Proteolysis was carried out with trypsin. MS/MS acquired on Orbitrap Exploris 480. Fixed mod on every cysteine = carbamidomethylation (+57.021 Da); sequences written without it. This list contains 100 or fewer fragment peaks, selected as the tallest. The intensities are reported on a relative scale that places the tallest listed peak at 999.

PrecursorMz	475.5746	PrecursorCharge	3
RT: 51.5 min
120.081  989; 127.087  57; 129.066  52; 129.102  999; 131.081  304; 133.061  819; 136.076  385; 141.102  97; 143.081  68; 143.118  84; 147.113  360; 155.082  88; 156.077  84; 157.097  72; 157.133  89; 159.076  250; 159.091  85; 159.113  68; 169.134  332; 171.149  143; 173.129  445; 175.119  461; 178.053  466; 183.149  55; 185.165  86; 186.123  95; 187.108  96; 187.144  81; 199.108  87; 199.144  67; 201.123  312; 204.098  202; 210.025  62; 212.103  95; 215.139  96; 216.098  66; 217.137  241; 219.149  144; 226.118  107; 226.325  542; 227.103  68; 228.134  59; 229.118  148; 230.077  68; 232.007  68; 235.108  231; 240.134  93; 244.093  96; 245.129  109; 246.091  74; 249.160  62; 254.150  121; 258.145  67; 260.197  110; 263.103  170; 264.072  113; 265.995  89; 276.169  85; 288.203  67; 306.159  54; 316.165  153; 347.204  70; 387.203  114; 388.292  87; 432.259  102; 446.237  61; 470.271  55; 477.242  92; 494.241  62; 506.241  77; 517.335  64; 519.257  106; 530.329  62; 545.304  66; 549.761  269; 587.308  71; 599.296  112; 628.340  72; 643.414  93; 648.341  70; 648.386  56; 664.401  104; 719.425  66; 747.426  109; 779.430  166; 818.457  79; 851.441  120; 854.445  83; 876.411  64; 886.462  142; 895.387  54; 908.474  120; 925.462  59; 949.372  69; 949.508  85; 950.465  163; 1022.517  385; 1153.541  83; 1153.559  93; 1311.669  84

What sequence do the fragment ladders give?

Precursor neutral mass is 1423.702 Da (m/z 475.5746, charge state 3+).

y-ion ladder, read starting at the C-terminus, from H2O plus a proton (19.018):
y1 147.113: +128.095 = K
y2 260.197: +113.084 = L/I
y3 388.292: +128.095 = K
y4 517.335: +129.043 = E
y5 664.401: +147.066 = F
y6 779.430: +115.029 = D
y7 908.474: +129.044 = E
y8 1022.517: +114.043 = N
y9 1153.559: +131.042 = M
Spacing between the final y ion and MH+: 271.15 = residues left unassigned

Putting the steps together: [gap 271.15]MNEDFEKLK. This is not a full sequence. Mass does not tell L from I, so L stands for either.

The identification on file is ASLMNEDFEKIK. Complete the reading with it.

Gap 271.15 -> ASL (271.153)
Calculated mass 1423.702 Da; observed 1423.702 Da.

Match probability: 0.99
Fragment matches: {"147.113": "y1", "260.197": "y2", "388.292": "y3", "517.335": "y4", "664.401": "y5", "779.430": "y6", "908.474": "y7", "1022.517": "y8", "1153.559": "y9", "159.076": "b2", "129.102": "y1-H2O", "254.150": "b3-H2O", "131.081": "a2", "120.081": "imm(F)"}